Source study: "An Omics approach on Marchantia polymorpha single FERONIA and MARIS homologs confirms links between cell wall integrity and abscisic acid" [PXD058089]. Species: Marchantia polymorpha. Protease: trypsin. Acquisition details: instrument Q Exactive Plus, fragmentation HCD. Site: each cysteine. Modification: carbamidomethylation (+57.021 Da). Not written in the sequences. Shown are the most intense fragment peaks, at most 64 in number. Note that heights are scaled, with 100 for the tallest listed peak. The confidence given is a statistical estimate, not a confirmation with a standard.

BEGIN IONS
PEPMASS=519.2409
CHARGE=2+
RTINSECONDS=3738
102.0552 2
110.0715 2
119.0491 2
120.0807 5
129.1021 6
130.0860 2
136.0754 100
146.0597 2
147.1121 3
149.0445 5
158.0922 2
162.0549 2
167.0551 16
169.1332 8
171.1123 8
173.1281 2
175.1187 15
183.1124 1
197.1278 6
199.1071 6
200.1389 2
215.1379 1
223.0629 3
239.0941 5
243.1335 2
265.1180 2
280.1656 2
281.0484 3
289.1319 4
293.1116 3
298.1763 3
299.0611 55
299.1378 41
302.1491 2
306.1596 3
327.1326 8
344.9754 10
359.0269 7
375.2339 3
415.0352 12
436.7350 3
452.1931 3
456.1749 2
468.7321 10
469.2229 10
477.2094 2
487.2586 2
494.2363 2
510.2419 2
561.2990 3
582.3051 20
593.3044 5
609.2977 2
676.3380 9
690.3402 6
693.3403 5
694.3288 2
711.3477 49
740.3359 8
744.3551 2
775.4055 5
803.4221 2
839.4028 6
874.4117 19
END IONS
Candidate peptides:
* YYELYMR (confidence 0.99)
Calculated mass: 1036.4688 Da
Precursor mass error: -1.5 ppm
Share of listed intensity explained: 54%
Bond coverage: 6 of 6
Taxon: Marchantia polymorpha
Order taken from the database: none
Peaks accounted for: {"y1": 175.12, "y2": 306.16, "y3": 469.22, "y4": 582.31, "y5": 711.35, "y6": 874.41, "b2": 327.13, "b3": 456.17, "y1-NH3": 158.09, "y2-NH3": 289.13, "y3-NH3": 452.19, "y5-H2O": 693.34, "a2": 299.14, "int EL-CO": 215.14, "int EL": 243.13, "int YE-CO": 265.12, "int YE": 293.11, "imm E": 102.06, "imm Y": 136.08}